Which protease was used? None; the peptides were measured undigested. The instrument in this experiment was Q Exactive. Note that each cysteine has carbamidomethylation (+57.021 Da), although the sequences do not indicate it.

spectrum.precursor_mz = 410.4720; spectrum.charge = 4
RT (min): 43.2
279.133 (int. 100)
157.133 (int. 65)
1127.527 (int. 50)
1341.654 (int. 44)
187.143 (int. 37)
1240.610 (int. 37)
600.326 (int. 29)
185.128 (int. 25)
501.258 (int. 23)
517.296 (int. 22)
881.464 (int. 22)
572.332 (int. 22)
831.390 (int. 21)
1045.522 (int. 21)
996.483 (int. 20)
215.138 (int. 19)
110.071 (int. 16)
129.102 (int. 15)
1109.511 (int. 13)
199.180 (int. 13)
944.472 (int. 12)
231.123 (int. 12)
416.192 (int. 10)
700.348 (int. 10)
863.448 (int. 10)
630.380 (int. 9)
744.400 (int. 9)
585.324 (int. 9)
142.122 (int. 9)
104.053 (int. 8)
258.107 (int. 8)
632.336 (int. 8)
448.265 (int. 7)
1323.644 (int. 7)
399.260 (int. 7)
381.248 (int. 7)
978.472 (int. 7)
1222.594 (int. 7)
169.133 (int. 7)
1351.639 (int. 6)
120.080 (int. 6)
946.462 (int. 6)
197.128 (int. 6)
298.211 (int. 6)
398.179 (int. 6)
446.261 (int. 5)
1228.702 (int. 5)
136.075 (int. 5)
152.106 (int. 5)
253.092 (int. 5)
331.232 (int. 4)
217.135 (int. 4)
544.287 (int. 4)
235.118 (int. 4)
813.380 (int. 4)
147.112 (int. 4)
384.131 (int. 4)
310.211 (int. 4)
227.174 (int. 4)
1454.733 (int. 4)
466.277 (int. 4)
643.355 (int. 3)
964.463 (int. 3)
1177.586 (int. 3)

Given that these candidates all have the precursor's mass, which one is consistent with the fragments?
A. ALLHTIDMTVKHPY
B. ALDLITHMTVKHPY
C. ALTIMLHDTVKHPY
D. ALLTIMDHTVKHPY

The answer is D, ALLTIMDHTVKHPY. Counting the matched b and y ions gives 9 for A, 7 for B, 10 for C and 14 for D.

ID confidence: confident
Annotation: 104.053 (M immonium) | 110.071 (H immonium) | 136.075 (Y immonium) | 157.133 (a(2)) | 185.128 (b(2)) | 187.143 (internal LT-CO) | 197.128 (internal LT-H2O) | 199.180 (internal LL-CO) | 215.138 (internal LT) | 227.174 (internal LL) | 235.118 (internal HP) | 253.092 (internal DH) | 279.133 (y(2)) | 298.211 (b(3)) | 381.248 (b(4)-H2O) | 384.131 (internal MDH) | 398.179 (y(3)-H2O) | 399.260 (b(4)) | 416.192 (y(3)) | 466.277 (internal HTVK) | 544.287 (y(4)) | 643.355 (y(5)) | 744.400 (y(6)) | 863.448 (y(7)-H2O) | 881.464 (y(7)) | 978.472 (y(8)-H2O) | 996.483 (y(8)) | 1109.511 (y(9)-H2O) | 1127.527 (y(9)) | 1222.594 (y(10)-H2O) | 1240.610 (y(10)) | 1323.644 (y(11)-H2O) | 1341.654 (y(11)) | 1454.733 (y(12))